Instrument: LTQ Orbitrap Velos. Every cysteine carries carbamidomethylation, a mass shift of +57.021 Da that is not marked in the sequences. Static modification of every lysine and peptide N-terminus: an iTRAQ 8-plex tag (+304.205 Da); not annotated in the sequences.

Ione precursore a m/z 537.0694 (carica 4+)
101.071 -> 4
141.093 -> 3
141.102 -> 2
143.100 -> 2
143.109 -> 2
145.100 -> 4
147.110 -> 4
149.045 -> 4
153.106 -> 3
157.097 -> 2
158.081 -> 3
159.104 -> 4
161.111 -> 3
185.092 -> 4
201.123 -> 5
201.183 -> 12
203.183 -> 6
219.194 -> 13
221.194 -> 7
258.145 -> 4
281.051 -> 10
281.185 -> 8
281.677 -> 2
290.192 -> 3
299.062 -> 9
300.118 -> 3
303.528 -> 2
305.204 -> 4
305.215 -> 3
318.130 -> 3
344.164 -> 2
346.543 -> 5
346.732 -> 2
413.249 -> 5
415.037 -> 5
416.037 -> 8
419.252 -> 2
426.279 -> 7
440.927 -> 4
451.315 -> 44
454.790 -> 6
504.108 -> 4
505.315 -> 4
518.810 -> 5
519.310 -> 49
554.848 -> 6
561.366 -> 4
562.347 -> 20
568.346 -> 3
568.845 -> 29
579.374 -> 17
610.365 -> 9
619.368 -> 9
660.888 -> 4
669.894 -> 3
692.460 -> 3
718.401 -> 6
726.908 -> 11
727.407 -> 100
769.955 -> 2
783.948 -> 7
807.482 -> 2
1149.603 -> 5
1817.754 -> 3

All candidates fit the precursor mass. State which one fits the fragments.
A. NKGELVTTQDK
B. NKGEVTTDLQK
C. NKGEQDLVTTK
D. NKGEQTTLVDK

It's B: NKGEVTTDLQK. Matched b and y ions: 7 for A, 15 for B, 7 for C and 7 for D.

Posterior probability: 99%
Fragment annotation: 727.407 -> b(8)^2+; 519.310 -> b(4)^2+; 451.315 -> y(1); 568.845 -> b(5)^2+; 562.347 -> y(2)-NH3; 579.374 -> y(2); 619.368 -> b(6)^2+; 610.365 -> b(6)-H2O^2+; 426.279 -> b(2)^2+; 783.948 -> b(9)^2+; 718.401 -> b(8)-H2O^2+; 454.790 -> b(3)^2+; 201.123 -> int VT; 660.888 -> b(7)-H2O^2+; 101.071 -> imm(Q); 561.366 -> y(2)-H2O; 318.130 -> int TTD; 692.460 -> y(3); 669.894 -> b(7)^2+; 305.215 -> whole tag; 300.118 -> int TTD-H2O; 290.192 -> y(2)^2+; 419.252 -> b(1); 281.677 -> y(2)-NH3^2+; 807.482 -> y(4); 346.732 -> y(3)^2+